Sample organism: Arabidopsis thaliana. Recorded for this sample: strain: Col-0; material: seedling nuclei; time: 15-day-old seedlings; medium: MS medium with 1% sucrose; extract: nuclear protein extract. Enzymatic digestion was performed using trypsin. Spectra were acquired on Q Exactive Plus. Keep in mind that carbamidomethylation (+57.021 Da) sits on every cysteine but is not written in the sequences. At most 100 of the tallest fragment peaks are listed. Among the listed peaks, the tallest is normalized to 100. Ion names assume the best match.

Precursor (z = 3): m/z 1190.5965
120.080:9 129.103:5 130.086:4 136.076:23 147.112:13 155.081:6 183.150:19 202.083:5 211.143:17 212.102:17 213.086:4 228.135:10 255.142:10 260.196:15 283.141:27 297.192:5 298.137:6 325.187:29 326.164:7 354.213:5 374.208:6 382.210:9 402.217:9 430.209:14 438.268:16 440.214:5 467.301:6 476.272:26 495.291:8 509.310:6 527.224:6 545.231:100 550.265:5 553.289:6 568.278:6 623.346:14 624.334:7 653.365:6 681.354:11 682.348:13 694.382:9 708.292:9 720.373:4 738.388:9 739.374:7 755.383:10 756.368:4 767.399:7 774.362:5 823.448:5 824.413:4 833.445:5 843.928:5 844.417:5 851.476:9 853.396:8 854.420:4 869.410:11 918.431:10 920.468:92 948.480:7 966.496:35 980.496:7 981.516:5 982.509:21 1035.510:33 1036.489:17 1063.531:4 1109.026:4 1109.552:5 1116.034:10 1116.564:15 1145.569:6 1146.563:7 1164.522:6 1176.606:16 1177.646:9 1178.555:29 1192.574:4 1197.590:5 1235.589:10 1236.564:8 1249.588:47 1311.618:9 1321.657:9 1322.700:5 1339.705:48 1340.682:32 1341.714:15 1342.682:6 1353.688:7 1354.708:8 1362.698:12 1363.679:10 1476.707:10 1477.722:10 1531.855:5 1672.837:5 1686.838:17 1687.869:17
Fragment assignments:
147.112  y1 +K
260.196  y2 +L
476.272  y4 +SE
623.346  y5 +F
694.382  y6 +A
920.468  y8 +PE
1035.510  y9 +D
1178.555  y10 +E(+14.02)
1249.588  y11 +A
1362.698  y12 +L
1476.707  y13 +N
1686.838  y15 +PL
843.928  y15++
1116.034  y21++
1197.590  y22++ +Y
228.135  b3 +IGG
382.210  b5 +GP
495.291  b6 +L
681.354  b8 +GE
738.388  b9 +G
851.476  b10 +L
966.496  b11 +D
1063.531  b12 +P
1176.606  b13 +L
1339.705  b14 +Y
129.103  y1-H2O
130.086  y1-NH3
720.373  b9-H2O
833.445  b10-H2O
948.480  b11-H2O
1321.657  b14-H2O
354.213  a5
653.365  a8
155.081  internal GP
183.150  internal PL-CO
211.143  internal PL
212.102  internal GGP
213.086  internal DP
283.141  internal PGGA
298.137  internal PEA
325.187  internal PLN
374.208  internal PLY
430.209  internal PGGAF
438.268  internal PLNL
440.214  internal DPLN
509.310  internal PLNLA
545.231  internal PGGAFD
120.080  imm F
136.076  imm Y
1477.722  y13 iso1
Assignment: IGGGPLGEGLDPLYPGGAFDPLNLAE(+14.02)DPEAFSELK, fairly confident
Modifications: methylation on E26
Molecular formula: C163H245N37O53
Calculated mass: 3568.7613 Da
Precursor error: +1.8 ppm
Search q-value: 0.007
Precursor neutral mass: 3568.768 Da
Order not shown by the fragments: I1-G3, G4-P5, G7-E8, P15-D20, P21-L22, P28-E29, S32-E33